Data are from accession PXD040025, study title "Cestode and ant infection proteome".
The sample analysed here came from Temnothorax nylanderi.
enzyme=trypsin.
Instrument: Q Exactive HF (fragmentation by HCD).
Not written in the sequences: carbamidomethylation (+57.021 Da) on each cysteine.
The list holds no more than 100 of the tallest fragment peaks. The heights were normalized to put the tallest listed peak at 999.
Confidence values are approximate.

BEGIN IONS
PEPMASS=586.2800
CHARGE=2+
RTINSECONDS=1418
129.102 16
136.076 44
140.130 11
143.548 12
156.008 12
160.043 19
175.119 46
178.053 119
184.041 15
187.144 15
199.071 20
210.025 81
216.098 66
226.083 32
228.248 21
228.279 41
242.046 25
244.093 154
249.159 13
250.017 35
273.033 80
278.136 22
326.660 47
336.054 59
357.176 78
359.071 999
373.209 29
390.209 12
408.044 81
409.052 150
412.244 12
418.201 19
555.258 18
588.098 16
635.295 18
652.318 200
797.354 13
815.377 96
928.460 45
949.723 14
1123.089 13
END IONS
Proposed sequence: NEIYPHQDR
ID confidence: near certain, 99%
Molecular formula: C50H74N16O17
Precursor mass error: +3.1 ppm
Share of listed intensity explained: 31%
Cleavages seen: 6 of 8
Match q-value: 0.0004
Measured neutral mass: 1170.545 Da
Fragment assignments: 175.119 = y1, 418.201 = y3, 555.258 = y4, 278.136 = y4(2+), 652.318 = y5, 326.660 = y5(2+), 815.377 = y6, 928.460 = y7, 244.093 = b2, 357.176 = b3, 635.295 = y5-NH3, 226.083 = b2-H2O, 216.098 = a2, 136.076 = imm Y